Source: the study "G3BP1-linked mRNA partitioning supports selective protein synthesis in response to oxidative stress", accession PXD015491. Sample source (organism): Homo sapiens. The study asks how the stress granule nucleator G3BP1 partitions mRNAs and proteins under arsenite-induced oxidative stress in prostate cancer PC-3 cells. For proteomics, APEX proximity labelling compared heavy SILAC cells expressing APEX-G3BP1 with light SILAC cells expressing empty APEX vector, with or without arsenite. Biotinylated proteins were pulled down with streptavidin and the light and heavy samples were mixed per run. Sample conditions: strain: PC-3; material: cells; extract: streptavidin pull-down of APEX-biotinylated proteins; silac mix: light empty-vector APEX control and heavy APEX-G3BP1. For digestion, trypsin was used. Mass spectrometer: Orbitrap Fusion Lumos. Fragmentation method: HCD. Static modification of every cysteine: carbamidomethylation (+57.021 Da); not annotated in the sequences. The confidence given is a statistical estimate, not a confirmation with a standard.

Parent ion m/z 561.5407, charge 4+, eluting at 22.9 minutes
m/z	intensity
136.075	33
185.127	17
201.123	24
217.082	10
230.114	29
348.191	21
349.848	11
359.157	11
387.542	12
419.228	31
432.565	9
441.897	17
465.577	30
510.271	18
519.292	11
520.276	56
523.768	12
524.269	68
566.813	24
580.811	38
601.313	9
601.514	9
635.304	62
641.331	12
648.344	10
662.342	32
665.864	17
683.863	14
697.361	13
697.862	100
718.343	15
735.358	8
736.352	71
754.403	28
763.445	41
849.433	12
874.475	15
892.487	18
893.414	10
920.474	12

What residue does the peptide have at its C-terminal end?
Arginine, i.e. R.

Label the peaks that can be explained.
ion	m/z
immonium Y	136.075
y1	185.127
TD internal	217.082
y2	348.191
b8 3+	349.848
b9 3+	387.542
y3	419.228
b10 3+	441.897
b11 3+	465.577
y4	520.276
b8 2+	524.269
b9 2+	580.811
y5	635.304
b10 2+	662.342
b11 2+	697.862
y6-H2O	718.343
y6	736.352
b12 2+	754.403
y7	849.433
y8	920.474

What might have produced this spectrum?
K[Label:13C(6)15N(2)]R[Label:13C(6)15N(4)]HEM[Oxidation]PPHIYAITDTAYR[Label:13C(6)15N(4)] (good)

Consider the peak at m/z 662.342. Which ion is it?
m/z 662.342 is labelled b10 2+, which refers to the first 10 residues (KRHEMPPHIY), charge 2+.

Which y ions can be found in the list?
y1, y2, y3, y4, y5, y6, y7 and y8.

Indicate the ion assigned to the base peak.
m/z 697.862 = b11 2+; the first 11 residues (KRHEMPPHIYA), charge 2+.

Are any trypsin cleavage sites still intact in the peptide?
Missed sites: 0.